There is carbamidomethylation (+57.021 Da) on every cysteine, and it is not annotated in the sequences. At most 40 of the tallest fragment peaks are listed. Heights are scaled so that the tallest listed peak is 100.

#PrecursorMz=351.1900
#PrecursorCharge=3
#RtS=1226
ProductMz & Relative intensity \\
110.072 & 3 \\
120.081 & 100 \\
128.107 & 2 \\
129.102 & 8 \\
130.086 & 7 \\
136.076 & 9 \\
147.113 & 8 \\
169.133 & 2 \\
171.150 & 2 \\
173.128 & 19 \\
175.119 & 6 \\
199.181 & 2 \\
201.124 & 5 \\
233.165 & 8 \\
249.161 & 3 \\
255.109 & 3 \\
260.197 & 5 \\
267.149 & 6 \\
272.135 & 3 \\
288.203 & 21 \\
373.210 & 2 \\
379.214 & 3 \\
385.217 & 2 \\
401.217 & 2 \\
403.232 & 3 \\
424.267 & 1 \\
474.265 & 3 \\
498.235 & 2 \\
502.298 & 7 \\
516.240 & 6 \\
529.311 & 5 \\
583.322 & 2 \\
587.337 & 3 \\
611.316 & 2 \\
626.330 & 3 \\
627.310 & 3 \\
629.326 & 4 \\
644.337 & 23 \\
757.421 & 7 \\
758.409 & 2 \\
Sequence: FFIDRPEK
Est. probability: 99%
Elemental formula: C50H74N12O13
Matched intensity: 60%
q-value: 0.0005
Source protein: Tyrosine--tRNA ligase, cytoplasmic (TYS1, P36421)
Residues: 288-295
Organism: Saccharomyces cerevisiae
Specificity: one end was not made by the enzyme
Order taken from the database: P6-E7
Assignments: 120.08 imm F; 644.34 y5; 147.11 y1; 129.10 y1-H2O; 130.09 y1-NH3; 757.42 y6; 267.15 a2; 529.31 y4; 379.21 y6²⁺; 627.31 y5-NH3; 272.14 internal-DR; 626.33 y5-H2O; 385.22 internal-IDR; 498.24 internal-DRPE; 373.21 y3

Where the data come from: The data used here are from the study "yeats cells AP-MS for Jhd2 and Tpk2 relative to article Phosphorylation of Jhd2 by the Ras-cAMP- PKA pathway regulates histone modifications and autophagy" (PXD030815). Sample: Saccharomyces cerevisiae. Recorded for this sample: material: affinity-purified protein complexes from cell lysate; medium: YPD rich medium; time: grown to OD600 1.0; extract: anti-FLAG or IgG bead affinity purification, on-bead trypsin digest. The proteins had been digested by trypsin. How were the spectra acquired? On Q Exactive HF, using HCD.